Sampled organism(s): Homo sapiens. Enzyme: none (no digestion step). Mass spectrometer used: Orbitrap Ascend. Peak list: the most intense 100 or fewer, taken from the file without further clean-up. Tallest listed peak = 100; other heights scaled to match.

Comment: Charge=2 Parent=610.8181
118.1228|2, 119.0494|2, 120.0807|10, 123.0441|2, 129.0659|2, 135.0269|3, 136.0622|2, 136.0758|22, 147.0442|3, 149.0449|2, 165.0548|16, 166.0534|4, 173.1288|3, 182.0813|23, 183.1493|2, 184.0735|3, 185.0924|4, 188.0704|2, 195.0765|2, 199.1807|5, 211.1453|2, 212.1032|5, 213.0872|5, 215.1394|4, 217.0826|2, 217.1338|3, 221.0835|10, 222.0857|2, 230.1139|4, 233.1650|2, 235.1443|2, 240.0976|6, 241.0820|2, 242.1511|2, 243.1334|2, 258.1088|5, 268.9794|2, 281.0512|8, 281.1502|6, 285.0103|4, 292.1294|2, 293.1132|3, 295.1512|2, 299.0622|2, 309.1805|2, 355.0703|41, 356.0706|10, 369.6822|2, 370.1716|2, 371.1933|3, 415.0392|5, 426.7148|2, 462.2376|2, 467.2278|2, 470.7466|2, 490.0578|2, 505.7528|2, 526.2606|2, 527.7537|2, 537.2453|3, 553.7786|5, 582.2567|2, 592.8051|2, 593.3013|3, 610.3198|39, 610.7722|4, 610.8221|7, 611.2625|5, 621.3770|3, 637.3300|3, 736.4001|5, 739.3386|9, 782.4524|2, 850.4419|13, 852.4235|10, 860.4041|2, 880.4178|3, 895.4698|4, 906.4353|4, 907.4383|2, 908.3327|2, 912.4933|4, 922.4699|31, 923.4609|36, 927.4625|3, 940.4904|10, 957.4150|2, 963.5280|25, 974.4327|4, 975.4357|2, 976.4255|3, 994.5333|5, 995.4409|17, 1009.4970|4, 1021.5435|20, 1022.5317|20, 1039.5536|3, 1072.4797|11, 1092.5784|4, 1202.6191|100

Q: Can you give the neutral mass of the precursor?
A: Multiplying (m/z − 1.00728) by 2 gives a neutral mass of 1219.622 Da.

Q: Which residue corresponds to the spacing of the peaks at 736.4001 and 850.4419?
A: The interval measures 114.0418 and matches asparagine (N), residue mass 114.0429.

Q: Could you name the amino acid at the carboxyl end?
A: Y = tyrosine.

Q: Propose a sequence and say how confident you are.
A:
  QELNDRLAVY: 0.99

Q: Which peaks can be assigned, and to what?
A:
923.4609	b8-17
922.4699	b8-18
963.5280	y8
182.0813	y1
136.0758	immonium Y
1022.5317	b9-17
1021.5435	b9-18
850.4419	y7
940.4904	b8
852.4235	b7-17
739.3386	b6-17
610.8221	parent(2+)
240.0976	b2-18
281.1502	y2
258.1088	b2
736.4001	y6
1092.5784	y9
230.1139	a2
912.4933	a8
215.1394	int EL-28
1039.5536	b9
621.3770	y5
371.1933	b3
470.7466	b8(2+)
370.1716	b6-17(2+)
582.2567	b5-18
243.1334	int EL
462.2376	b8-17(2+)
369.6822	b6-18(2+)
241.0820	b2-17
426.7148	b7-17(2+)
467.2278	b4-18